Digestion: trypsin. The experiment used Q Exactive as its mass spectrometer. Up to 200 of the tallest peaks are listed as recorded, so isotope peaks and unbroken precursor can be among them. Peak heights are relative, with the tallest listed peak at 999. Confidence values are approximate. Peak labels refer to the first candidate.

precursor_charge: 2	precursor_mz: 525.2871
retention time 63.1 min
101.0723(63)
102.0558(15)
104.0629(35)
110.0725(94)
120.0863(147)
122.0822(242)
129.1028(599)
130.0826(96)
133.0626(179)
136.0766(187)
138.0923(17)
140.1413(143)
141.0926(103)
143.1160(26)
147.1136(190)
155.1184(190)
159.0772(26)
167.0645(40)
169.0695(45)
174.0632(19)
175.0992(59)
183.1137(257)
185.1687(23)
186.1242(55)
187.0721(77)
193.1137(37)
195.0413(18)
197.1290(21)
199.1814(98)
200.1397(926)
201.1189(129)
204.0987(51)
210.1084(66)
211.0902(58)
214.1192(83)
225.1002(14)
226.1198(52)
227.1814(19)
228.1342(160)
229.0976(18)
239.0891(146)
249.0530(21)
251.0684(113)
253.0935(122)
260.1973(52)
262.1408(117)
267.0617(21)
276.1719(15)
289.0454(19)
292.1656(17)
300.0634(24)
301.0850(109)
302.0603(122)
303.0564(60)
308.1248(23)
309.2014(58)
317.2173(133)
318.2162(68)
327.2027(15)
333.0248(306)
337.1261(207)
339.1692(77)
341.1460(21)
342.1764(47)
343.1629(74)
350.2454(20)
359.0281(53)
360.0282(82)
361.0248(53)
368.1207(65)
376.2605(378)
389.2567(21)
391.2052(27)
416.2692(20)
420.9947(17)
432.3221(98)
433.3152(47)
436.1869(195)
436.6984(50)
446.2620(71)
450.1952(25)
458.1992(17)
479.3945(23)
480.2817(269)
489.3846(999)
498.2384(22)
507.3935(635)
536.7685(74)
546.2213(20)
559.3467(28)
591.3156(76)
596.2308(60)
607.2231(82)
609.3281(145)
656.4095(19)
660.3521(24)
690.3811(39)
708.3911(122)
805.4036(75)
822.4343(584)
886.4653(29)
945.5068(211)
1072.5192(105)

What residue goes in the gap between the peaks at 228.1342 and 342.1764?
Observed 114.0422, residue mass 114.0429, matched to asparagine (N).

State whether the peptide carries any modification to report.
No modifications to list.

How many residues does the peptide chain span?
9 amino acid residues.

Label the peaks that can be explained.
200.1397 [a2] | 129.1028 [y1-H2O] | 822.4343 [y7] | 480.2817 [y4] | 147.1136 [y1] | 136.0766 [imm. Y] | 228.1342 [b2] | 609.3281 [y5] | 317.2173 [y3] | 708.3911 [y6] | 591.3156 [y5-H2O] | 805.4036 [y7-NH3] | 343.1629 [internal NVE] | 260.1973 [y2] | 342.1764 [b3] | 690.3811 [y6-H2O] | 102.0558 [imm. E] | 327.2027 [internal INV]

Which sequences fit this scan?
NINVEYGLK
Estimated probability: 99%

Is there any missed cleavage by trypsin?
Zero.

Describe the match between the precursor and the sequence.
Calc. m/z 525.2849, error +4.1 ppm.

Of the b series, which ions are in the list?
b2 and b3.